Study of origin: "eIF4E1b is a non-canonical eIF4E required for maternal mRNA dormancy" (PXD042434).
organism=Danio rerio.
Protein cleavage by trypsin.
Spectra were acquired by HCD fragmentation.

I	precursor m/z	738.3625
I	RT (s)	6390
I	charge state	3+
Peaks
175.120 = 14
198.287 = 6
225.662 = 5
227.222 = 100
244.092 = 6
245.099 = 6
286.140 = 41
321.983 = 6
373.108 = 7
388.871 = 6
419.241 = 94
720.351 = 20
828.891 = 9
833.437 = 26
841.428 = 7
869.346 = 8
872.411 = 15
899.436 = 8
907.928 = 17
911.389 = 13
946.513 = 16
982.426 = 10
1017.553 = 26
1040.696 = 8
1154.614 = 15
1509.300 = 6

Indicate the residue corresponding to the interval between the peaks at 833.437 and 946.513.
The gap amounts to 113.076; the matching residue is leucine or isoleucine (L/I) at residue mass 113.084.

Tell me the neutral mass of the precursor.
2212.066 Da, calculated as (m/z − 1.00728) × 3.

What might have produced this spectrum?
GDLLASGSDDQHAIIWDPFR [99%]

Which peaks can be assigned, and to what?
{"419.241": "y3", "286.140": "b3", "833.437": "y6", "1017.553": "y8", "720.351": "y5", "907.928": "y16++", "946.513": "y7", "872.411": "y15++", "1154.614": "y9", "175.120": "y1", "828.891": "y14++", "244.092": "int(DQ)"}

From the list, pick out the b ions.
b3.